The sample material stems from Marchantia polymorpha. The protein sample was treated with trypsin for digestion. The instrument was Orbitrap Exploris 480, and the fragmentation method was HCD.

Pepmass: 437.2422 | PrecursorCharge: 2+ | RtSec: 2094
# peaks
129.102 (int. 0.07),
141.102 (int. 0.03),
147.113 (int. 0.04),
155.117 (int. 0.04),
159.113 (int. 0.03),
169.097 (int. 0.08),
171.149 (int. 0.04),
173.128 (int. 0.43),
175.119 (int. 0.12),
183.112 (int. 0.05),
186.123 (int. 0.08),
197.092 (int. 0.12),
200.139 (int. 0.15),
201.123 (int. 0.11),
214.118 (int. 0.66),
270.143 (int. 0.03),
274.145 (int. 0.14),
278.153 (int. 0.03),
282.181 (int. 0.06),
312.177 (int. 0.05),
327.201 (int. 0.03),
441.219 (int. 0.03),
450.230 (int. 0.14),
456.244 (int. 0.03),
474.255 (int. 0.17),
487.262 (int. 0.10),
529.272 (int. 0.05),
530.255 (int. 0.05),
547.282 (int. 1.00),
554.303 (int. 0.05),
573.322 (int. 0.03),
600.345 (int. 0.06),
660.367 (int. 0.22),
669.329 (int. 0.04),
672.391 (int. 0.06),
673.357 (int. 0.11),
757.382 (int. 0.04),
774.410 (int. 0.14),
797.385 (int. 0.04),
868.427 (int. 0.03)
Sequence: VNLPSSTR (confidence 99%)
Chemical formula: C36H64N12O13; Intensity explained: 58%; Bonds covered: 5 of 7; Protein: NECAP PHear domain-containing protein (MARPO_0012s0162, A0A2R6XJF9); Residues: 261-268; Order taken from the database: S5-T7
Matched peaks: 175.119 [y1] | 186.123 [a2] | 197.092 [b2-NH3] | 214.118 [b2] | 274.145 [y5²⁺] | 327.201 [b3] | 450.230 [y4] | 529.272 [y5-H2O] | 530.255 [y5-NH3] | 547.282 [y5] | 660.367 [y6] | 757.382 [y7-NH3] | 774.410 [y7]